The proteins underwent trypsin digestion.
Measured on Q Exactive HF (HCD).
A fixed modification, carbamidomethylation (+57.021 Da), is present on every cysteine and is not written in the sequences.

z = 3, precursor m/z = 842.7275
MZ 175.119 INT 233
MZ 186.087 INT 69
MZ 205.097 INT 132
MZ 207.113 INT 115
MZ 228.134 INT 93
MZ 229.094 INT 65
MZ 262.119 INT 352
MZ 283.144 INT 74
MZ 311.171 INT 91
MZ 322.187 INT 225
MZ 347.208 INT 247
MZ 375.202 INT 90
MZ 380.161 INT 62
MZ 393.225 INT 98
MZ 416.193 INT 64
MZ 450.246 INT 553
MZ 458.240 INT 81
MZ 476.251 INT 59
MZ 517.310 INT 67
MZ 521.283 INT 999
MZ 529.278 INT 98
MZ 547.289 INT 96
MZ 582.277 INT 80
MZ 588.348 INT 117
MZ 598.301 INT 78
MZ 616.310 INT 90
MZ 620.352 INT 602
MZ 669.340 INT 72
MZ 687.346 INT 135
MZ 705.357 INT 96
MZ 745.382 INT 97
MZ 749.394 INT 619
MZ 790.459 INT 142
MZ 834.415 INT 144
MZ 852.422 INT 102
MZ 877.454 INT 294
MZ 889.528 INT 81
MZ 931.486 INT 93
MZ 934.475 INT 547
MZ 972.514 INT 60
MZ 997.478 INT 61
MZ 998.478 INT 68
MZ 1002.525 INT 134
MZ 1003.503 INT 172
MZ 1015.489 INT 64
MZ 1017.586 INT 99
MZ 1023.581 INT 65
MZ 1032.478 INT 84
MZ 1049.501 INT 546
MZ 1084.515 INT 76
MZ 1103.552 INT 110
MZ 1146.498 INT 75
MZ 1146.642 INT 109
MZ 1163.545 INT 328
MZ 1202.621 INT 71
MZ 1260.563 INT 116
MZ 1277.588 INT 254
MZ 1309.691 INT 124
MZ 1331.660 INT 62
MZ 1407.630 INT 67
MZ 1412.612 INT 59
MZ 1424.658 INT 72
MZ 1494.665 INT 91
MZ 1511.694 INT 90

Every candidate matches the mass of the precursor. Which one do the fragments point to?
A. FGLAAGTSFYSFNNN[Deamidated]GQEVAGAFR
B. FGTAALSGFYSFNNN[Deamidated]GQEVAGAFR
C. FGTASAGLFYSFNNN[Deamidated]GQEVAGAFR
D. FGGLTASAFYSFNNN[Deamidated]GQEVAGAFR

Answer: D
Looking at matched b and y ions, we get 20 for A, 20 for B, 20 for C and 23 for D.

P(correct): 0.99
Fragment matches: 175.119 [y1], 186.087 [int(GQ)], 205.097 [b2], 228.134 [int(GGL)], 229.094 [int(NN)], 262.119 [b3], 322.187 [y2], 347.208 [a4], 375.202 [b4], 393.225 [y3], 450.246 [y4], 458.240 [b5-H2O], 476.251 [b5], 521.283 [y5], 529.278 [b6-H2O], 547.289 [b6], 582.277 [y11++], 616.310 [b7-H2O], 620.352 [y6], 687.346 [b8-H2O], 705.357 [b8], 749.394 [y7], 834.415 [b9-H2O], 852.422 [b9], 877.454 [y8], 934.475 [y9], 997.478 [b10-H2O], 998.478 [b10-H2O 13C], 1015.489 [b10], 1032.478 [y10-NH3], 1049.501 [y10], 1084.515 [b11-H2O], 1163.545 [y11], 1260.563 [y12-NH3], 1277.588 [y12], 1407.630 [y13-NH3], 1424.658 [y13], 1494.665 [y14-NH3], 1511.694 [y14]